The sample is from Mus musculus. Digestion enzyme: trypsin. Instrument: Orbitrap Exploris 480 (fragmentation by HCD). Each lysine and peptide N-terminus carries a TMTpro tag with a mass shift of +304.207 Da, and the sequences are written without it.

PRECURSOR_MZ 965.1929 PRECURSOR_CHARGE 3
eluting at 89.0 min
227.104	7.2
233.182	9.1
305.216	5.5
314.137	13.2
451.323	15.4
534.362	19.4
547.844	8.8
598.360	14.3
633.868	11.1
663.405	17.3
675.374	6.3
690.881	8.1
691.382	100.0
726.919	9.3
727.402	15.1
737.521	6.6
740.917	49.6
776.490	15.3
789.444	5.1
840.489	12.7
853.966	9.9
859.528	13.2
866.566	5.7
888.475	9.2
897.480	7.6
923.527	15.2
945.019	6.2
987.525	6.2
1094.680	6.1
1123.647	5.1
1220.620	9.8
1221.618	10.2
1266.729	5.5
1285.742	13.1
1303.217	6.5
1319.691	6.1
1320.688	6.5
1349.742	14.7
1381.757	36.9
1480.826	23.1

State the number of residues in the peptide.
The peptide is 17 residues long.

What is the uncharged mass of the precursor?
M = (m/z − 1.00728) × 3 = 2892.557 Da.

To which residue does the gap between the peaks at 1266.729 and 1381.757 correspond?
The gap is 115.028, which matches aspartate (D), residue mass 115.027.

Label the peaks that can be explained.
691.38 → b7^2
740.92 → b8^2
1381.76 → b7
1480.83 → b8
534.36 → y2-64
663.41 → y3-64
451.32 → y1
776.49 → y4-64
923.53 → y5-64
727.40 → y3
1349.74 → y9-64
598.36 → y2
314.14 → internal PES
840.49 → y4
633.87 → b6^2
853.97 → b10^2
888.48 → b11-18^2
547.84 → b4^2
897.48 → b11^2
227.10 → internal PE
737.52 → b1
987.53 → y5
945.02 → b12-18^2
1094.68 → b4
866.57 → b2
1266.73 → b6
305.22 → intact tag
789.44 → b9^2
1123.65 → y7-64

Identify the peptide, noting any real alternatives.
KEVEGDDVPESIM[+15.9949]LEM[+15.9949]K
Match confidence: 0.99
Also possible: n/a

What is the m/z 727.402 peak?
The peak at m/z 727.402 belongs to y3, i.e. the last 3 residues (EMK), charge 1+.

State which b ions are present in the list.
b1, b2, b4, b6, b7, b8, b9, b10 and b11.

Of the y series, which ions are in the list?
y1, y2, y3, y4 and y5.

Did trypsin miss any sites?
1 altogether: after K1.